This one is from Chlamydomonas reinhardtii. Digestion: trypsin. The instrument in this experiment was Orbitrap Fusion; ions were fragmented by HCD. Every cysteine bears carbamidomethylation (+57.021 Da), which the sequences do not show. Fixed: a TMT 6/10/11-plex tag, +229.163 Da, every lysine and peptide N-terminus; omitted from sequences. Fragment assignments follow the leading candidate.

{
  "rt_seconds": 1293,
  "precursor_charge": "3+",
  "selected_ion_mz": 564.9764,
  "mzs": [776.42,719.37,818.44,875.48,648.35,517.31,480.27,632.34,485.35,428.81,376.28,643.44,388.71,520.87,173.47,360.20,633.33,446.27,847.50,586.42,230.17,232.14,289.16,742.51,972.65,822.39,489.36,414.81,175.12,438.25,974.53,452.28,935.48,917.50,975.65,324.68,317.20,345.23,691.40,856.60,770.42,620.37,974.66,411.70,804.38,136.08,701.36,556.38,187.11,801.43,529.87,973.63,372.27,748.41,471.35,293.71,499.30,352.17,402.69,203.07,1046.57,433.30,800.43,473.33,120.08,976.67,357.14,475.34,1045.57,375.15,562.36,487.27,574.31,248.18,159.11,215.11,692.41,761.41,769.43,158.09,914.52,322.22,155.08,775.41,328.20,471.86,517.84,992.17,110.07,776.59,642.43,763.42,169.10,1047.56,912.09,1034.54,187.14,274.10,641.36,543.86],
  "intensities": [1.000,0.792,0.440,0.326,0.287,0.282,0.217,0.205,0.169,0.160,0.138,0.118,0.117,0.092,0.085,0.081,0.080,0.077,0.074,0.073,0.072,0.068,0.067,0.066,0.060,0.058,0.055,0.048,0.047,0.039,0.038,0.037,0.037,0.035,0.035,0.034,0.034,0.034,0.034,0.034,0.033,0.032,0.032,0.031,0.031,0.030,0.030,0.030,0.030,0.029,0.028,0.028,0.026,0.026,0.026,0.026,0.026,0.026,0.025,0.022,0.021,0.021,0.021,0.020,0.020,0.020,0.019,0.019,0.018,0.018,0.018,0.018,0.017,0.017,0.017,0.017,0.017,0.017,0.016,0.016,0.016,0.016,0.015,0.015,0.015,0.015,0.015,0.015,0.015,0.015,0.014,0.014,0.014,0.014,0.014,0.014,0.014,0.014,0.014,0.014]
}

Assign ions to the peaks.
136.08 [Y immonium], 158.09 [y1-NH3], 159.11 [internal VS-CO], 169.10 [internal PA], 175.12 [y1], 187.11 [internal VS], 203.07 [internal SD], 215.11 [y2-NH3], 230.17 [tag ion], 232.14 [y2], 274.10 [internal SDA], 317.20 [b1], 328.20 [y3-NH3], 345.23 [y3], 375.15 [internal SDAT], 446.27 [y4], 480.27 [b2], 499.30 [y5-H2O], 517.31 [y5], 620.37 [a4], 632.34 [y6], 648.35 [b4], 701.36 [y7-H2O], 719.37 [y7], 776.42 [b6], 800.43 [y8-H2O], 818.44 [y8], 875.48 [b7], 917.50 [y9], 974.53 [y10], 1045.57 [y11], 1046.57 [y11 iso1]

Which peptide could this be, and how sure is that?
#1 SYPAAGVVSDATLGR, probability 99%

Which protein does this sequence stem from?
Flagellar associated protein (CHLRE_12g544450v5, A0A2K3D6N5), residues 671 to 685.

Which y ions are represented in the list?
y1, y2, y3, y4, y5, y6, y7, y8, y9, y10 and y11.

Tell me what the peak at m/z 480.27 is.
The signal at m/z 480.27 is annotated b2: the first 2 residues (SY), charge 1+.

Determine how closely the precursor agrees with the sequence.
The deviation from the calculated m/z of 564.9755 is +1.7 ppm.